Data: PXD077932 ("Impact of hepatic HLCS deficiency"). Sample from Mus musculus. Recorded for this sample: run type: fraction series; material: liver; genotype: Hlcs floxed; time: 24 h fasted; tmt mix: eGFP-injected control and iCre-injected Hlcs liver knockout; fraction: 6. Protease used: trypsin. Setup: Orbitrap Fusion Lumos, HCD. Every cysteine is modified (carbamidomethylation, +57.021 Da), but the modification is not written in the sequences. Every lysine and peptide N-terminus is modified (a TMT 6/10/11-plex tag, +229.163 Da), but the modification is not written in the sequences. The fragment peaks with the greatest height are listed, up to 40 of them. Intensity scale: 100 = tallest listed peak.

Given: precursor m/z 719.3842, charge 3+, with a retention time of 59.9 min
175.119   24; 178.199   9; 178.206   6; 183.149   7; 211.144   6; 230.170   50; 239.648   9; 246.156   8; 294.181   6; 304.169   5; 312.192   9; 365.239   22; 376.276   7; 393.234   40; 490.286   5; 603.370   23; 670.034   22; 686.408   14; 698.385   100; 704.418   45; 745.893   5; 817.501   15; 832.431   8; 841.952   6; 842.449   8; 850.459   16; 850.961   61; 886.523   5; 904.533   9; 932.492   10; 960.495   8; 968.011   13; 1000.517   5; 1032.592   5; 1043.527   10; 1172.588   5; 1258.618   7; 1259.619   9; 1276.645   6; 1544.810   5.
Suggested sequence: YPLTISQM[Oxidation]QIEEFRR (0.99)
Modifications: oxidation on M8
Calculated monoisotopic mass: 2155.1299 Da
Source protein: Carbonic anhydrase-related protein (Ca8, P28651)
Residues: 239-253
Organism: Mus musculus
Neutral mass: 2155.131 Da
Order not shown by the fragments: M8-E11, F13-R14
Peak annotations:
cleaved tag: 230.17
b4: 704.42
b1: 393.23
y1: 175.12
b3: 603.37
a1: 365.24
b5: 817.50
b4-H2O: 686.41
internal PLT: 312.19
b6: 904.53
y3²⁺: 239.65
y6-NH3: 832.43
y7-NH3: 960.50
internal PLT-H2O: 294.18
b6-H2O: 886.52
b2: 490.29
y4²⁺: 304.17
b7: 1032.59